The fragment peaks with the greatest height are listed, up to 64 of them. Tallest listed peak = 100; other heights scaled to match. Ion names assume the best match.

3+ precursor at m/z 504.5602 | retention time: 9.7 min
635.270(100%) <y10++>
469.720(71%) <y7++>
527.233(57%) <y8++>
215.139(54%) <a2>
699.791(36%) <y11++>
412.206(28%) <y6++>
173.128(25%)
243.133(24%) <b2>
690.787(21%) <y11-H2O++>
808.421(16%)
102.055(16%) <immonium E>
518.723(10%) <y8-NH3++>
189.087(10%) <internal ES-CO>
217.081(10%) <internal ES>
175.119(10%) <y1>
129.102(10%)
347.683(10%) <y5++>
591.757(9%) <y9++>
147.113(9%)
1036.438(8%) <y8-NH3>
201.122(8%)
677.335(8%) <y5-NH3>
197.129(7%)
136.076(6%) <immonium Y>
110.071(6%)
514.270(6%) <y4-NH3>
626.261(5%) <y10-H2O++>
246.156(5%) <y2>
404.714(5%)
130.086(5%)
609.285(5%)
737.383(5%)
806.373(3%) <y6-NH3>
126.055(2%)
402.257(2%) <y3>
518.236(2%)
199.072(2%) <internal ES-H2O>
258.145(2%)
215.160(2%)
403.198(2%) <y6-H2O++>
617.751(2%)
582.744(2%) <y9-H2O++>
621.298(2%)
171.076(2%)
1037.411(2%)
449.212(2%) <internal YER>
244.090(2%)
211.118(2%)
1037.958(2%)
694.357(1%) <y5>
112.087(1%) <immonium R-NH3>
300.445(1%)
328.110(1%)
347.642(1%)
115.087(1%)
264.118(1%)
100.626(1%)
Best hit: LESEN[+0.9840]DEYERAR, probability 0.99
PTMs: deamidation on N5
Taxon: Homo sapiens
Residues whose order the peaks leave open: Y8-E9

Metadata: This one is from Homo sapiens. enzyme=trypsin. Fragmentation: HCD.